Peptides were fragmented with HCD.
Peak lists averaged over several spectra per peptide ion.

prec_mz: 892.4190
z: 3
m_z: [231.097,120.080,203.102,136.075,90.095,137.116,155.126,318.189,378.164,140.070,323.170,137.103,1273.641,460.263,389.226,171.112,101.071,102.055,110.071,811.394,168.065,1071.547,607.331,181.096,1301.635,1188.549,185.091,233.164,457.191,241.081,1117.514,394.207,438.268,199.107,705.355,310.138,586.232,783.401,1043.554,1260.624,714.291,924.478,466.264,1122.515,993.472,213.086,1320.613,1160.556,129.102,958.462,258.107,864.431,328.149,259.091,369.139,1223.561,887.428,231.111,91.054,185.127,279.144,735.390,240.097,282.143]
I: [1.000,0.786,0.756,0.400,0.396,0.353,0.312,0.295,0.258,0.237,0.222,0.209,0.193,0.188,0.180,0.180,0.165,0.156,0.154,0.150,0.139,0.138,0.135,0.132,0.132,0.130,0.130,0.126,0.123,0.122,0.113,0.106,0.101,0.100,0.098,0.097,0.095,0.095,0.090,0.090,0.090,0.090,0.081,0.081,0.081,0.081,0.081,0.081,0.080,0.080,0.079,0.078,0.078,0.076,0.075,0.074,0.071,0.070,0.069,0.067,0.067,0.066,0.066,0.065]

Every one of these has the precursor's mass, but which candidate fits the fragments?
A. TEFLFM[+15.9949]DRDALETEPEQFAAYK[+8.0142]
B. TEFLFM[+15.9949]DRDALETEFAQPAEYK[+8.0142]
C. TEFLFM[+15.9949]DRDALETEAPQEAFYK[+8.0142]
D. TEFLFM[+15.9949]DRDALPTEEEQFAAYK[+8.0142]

(D)

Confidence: confident
Marked peaks: [(155.126, "y1"), (318.189, "y2"), (389.226, "y3"), (460.263, "y4"), (607.331, "y5"), (735.390, "y6"), (864.431, "y7"), (993.472, "y8"), (1122.515, "y9"), (1223.561, "y10"), (1320.613, "y11"), (231.097, "b2"), (378.164, "b3"), (137.116, "y1-18"), (213.086, "b2-18"), (203.102, "a2"), (171.112, "PT-28 internal"), (181.096, "PT-18 internal"), (185.127, "AL internal"), (199.107, "PT internal"), (240.097, "EQ-18 internal"), (241.081, "EE-18 internal"), (258.107, "EQ internal"), (259.091, "EE internal"), (310.138, "PTE-18 internal"), (328.149, "PTE internal"), (457.191, "PTEE internal"), (586.232, "PTEEE internal"), (714.291, "PTEEEQ internal"), (101.071, "imm. Q"), (102.055, "imm. E"), (120.080, "imm. F"), (136.075, "imm. Y")]